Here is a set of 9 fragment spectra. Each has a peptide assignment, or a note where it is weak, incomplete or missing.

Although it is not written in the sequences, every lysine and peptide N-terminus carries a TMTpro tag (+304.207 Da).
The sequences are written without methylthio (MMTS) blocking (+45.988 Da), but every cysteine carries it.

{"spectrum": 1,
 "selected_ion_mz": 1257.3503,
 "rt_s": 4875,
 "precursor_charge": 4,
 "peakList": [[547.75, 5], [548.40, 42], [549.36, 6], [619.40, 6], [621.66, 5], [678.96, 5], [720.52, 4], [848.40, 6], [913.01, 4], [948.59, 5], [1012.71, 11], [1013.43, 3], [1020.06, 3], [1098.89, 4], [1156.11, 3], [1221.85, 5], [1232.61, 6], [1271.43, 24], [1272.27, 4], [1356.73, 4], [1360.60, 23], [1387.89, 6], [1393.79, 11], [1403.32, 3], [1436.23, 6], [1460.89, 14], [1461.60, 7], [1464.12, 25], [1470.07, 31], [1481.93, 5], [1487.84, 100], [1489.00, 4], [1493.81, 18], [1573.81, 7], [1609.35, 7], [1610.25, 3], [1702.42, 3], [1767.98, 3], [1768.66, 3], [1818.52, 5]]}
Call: EFEVKDPELEAQGDDMVCDDPEAGEMTSENLVQTAPK picked at isotope +1
Reliability: likely, 75%
Lower-ranked matches: EFEVKDPELEAQGDDMVCDDPEAGEMTSEN(deam)LVQTAPK, unlikely, 20%
The 1 Da shift has two readings: isotope or deamidation.
Fragment matches, assuming the first: 548.40 = y2+, 1464.12 = y24-H2O++, 1271.43 = b17++, 1460.89 = b20++, 1012.71 = b12++, 1573.81 = b22++, 1609.35 = b23++, 549.36 = y2+ iso1, 619.40 = y3+, 621.66 = b5++, 1818.52 = b27++, 948.59 = b11++, 678.96 = b6++, 1221.85 = b16++, 913.01 = b10++, 1356.73 = b6+, 720.52 = y4+, 1702.42 = b25++, 1403.32 = b19++, 1767.98 = b26++, 1156.11 = b15++

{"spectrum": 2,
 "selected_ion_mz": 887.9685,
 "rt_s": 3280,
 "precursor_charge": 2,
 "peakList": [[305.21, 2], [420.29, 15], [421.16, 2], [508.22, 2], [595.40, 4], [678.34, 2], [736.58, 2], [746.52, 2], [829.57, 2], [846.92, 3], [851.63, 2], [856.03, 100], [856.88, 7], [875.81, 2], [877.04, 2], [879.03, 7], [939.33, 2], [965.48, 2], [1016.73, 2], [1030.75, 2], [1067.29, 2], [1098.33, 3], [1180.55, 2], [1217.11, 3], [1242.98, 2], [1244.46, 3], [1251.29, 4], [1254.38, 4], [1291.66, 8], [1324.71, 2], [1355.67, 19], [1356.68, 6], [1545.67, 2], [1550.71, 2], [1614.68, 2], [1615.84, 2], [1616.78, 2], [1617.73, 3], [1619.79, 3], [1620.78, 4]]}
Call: N(deam)GWM(ox)EQISGK
Reliability: probable, 90%
Lower-ranked matches: N(deam)GW(ox)MEQISGK, unlikely, 10%
These differ only in where the modification sits.
Explained intensity: 24%
Fragment matches, assuming the first: 1355.67 = y9+, 420.29 = b1+, 879.03 = p-H2O++, 1356.68 = y9+ iso1, 595.40 = y3+, 678.34 = y9++, 1180.55 = b7+, 421.16 = b1+ iso1, 1324.71 = b9+

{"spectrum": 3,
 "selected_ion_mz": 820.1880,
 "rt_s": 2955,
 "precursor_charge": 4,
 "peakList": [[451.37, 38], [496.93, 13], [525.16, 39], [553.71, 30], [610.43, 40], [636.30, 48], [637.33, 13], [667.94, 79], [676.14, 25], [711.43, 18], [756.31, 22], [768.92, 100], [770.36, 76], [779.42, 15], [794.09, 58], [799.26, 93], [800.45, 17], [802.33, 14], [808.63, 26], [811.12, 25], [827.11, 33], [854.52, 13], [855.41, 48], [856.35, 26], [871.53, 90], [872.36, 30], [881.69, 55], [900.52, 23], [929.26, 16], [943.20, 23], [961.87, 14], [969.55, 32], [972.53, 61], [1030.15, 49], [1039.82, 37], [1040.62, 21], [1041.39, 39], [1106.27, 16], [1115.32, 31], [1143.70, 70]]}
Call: NSSYVHGGLDSN(deam)GKPADAVYGQK
Reliability: confident, 98%
Explained intensity: 79%
Fragment matches: 768.92 = b12++, 799.26 = y4+, 871.53 = y11++, 667.94 = b10++, 1143.70 = y17++, 972.53 = y13++, 794.09 = b18+++, 881.69 = b20+++, 1030.15 = y14++, 855.41 = b5+, 636.30 = y3+, 610.43 = b9++, 525.16 = b7++, 451.37 = y1+, 969.55 = y6+, 1115.32 = y16++, 553.71 = b8++, 808.63 = y18+++, 856.35 = b5+ iso1, 676.14 = b14+++, 943.20 = b22+++, 900.52 = b21+++, 756.31 = b4+, 711.43 = b11++, 800.45 = y4+ iso1, 929.26 = y12++, 1106.27 = y16-H2O++ or b8+, 496.93 = b6++, 637.33 = y3+ iso1

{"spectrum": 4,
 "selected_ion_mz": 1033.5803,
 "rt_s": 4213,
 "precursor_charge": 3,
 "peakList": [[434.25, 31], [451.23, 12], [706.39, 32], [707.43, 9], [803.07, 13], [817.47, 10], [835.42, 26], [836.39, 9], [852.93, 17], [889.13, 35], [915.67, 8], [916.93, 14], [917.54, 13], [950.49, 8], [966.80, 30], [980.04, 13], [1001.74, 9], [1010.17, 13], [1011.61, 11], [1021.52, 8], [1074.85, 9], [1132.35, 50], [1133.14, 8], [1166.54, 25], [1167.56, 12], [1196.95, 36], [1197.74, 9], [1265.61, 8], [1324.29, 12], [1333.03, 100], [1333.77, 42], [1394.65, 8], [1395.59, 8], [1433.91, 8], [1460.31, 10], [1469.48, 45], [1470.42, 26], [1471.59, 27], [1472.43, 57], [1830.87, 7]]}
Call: EPPGLIFNKVEVSEDEPASK picked at isotope +1
Reliability: confident, 99%
Explained intensity: 65%
Fragment matches: 1333.03 = y19++, 1132.35 = b15++, 1196.95 = b16++, 889.13 = y19+++, 706.39 = y4+, 434.25 = b1+, 966.80 = b12++, 835.42 = y5+, 1166.54 = y8+, 852.93 = b10++, 916.93 = b11++, 1010.17 = b13++, 803.07 = b9++, 1324.29 = b19++, 1167.56 = y8+ iso1, 451.23 = y1+, 1011.61 = y13-H2O++, 817.47 = y5-H2O+, 1074.85 = b14++, 836.39 = y5+ iso1, 707.43 = y4+ iso1, 1265.61 = y9+, 1395.59 = y10+ iso1, 950.49 = y6+, 1394.65 = y10+

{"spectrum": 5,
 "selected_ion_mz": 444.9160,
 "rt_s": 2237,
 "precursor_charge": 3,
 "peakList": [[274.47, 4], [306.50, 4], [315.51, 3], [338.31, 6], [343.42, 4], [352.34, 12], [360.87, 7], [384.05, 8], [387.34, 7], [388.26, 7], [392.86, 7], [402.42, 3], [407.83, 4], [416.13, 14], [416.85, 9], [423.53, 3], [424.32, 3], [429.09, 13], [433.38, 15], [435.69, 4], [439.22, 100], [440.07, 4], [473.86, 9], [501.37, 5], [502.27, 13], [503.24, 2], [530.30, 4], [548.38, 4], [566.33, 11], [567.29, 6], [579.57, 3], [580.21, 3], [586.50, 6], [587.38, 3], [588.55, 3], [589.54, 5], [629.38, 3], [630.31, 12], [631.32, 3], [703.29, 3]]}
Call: FNHQN(deam)IVR
Reliability: probable, 85%
Lower-ranked matches: FNHQ(deam)NIVR, unlikely, 10%
These differ only in where the modification sits.
Explained intensity: 58%
Fragment matches, assuming the first: 439.22 = p-H2O+++, 416.13 = b4++, 502.27 = y4+, 352.34 = b3++, 630.31 = y5+, 566.33 = b2+, 473.86 = b5++, 384.05 = y6++, 387.34 = y3+, 424.32 = a1+, 703.29 = b3+, 631.32 = y5+ iso1, 503.24 = y4+ iso1

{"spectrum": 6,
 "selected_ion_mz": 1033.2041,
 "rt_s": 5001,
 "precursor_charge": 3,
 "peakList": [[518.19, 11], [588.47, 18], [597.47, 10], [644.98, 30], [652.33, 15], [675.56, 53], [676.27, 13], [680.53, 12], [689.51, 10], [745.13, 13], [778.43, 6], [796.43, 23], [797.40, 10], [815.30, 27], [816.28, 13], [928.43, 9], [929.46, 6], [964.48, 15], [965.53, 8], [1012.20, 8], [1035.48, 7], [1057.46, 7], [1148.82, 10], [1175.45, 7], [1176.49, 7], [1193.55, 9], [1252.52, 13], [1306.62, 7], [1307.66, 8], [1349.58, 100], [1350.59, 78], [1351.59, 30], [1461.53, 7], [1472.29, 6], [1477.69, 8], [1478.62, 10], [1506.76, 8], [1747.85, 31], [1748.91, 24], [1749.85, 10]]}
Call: SFLGSPAAGTLAELQPPVQLPAEGCHR picked at isotope +1
Reliability: confident, 99%
Explained intensity: 76%
Fragment matches: 1349.58 = y12+, 1350.59 = y12+ iso1, 675.56 = y12++, 1747.85 = b15+, 815.30 = y7+, 1748.91 = b15+ iso1, 796.43 = b5+, 652.33 = b3+, 964.48 = b7+, 816.28 = y7+ iso1, 1252.52 = y11+, 745.13 = b13-H2O++, 518.19 = y4+, 797.40 = b5+ iso1, 689.51 = b12++, 928.43 = y8+, 1193.55 = b10+, 1477.69 = y13+, 1012.20 = b18-H2O++, 1506.76 = b13+, 965.53 = b7+ iso1, 1035.48 = b8+, 1461.53 = b26++, 1175.45 = b10-H2O+, 1306.62 = b11+, 778.43 = b5-H2O+, 929.46 = y8+ iso1

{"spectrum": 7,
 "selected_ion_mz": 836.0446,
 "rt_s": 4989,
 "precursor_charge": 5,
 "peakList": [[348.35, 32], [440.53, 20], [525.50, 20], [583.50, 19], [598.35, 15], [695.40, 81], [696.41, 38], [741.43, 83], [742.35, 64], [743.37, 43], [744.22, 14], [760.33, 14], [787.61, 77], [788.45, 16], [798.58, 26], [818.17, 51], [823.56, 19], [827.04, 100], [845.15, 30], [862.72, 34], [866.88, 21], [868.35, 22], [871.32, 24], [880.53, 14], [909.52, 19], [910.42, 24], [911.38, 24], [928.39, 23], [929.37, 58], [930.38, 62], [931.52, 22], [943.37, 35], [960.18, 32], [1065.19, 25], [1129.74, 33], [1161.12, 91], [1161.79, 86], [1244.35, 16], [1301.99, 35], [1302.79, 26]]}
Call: ALLFSNNTQELHPDPFQTEDPFKSDPFK picked at isotope +1
Reliability: likely, 75%
Lower-ranked matches: something unlisted, unlikely, 25%
Fragment matches: 1161.12 = b25+++, 695.40 = y3+, 787.61 = y8++, 696.41 = y3+ iso1, 1301.99 = b20++, 943.37 = b14++, 348.35 = a1+ or y3++, 960.18 = y11++, 845.15 = y9++, 1065.19 = b16++, 909.52 = y10++, 583.50 = b8++, 1244.35 = b19++, 598.35 = y2+, 880.53 = y5-NH3+

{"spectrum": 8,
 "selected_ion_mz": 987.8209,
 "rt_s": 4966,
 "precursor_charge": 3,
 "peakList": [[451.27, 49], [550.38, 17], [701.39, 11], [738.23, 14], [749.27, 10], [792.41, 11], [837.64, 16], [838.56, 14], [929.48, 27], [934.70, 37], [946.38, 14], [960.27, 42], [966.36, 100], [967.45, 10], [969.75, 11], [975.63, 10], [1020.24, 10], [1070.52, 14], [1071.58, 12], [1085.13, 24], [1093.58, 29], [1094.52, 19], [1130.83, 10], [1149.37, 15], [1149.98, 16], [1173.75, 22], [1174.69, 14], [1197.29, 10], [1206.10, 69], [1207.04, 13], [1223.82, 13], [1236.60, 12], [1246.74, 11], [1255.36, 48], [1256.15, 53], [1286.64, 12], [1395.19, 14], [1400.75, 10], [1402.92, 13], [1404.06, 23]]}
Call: ELAEAM(ox)AAQHTAESECEQ(deam)LVK picked at isotope +2
Reliability: unlikely, 20%
Lower-ranked matches: ELAEAM(ox)AAQ(deam)HTAESECEQLVK picked at isotope +2, unlikely, 5%; something unlisted, likely, 75%
Fragment matches, assuming the first: 451.27 = y1+, 1255.36 = b20++, 550.38 = y2+, 837.64 = b13++, 1149.37 = b18++, 1070.52 = y6+, 1286.64 = y8+, 792.41 = y4+, 1020.24 = b16++

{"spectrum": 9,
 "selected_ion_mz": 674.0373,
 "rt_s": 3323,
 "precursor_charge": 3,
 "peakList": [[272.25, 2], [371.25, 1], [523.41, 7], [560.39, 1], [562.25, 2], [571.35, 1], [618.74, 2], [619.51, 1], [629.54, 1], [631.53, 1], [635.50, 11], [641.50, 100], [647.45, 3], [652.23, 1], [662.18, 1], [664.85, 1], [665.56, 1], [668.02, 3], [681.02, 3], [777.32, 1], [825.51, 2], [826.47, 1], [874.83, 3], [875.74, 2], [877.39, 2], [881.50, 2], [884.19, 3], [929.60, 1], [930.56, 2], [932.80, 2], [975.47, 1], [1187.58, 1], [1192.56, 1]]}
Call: TSS(ph)ISDLKEVPR
Reliability: unlikely, 30%
Lower-ranked matches: TS(ph)SISDLKEVPR, unlikely, 20%; T(ph)SSISDLKEVPR, unlikely, 10%; something unlisted, possible, 40%
These differ only in where the modification sits.
Fragment matches, assuming the first: 641.50 = p-H3PO4+++, 523.41 = y6++, 668.02 = p-H2O+++, 681.02 = y9++

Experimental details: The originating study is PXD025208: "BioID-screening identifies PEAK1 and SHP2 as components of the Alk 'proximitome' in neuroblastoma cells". Species: Homo sapiens. The sample: strain: neuroblastoma cell line expressing inducible ALK-BirA*; material: cells; extract: streptavidin pull-down of biotinylated proteins. Digestion was done with trypsin. MS instrument: Orbitrap Fusion Lumos | fragmentation: CID. The fragment scans are low resolution (about ±0.5 m/z).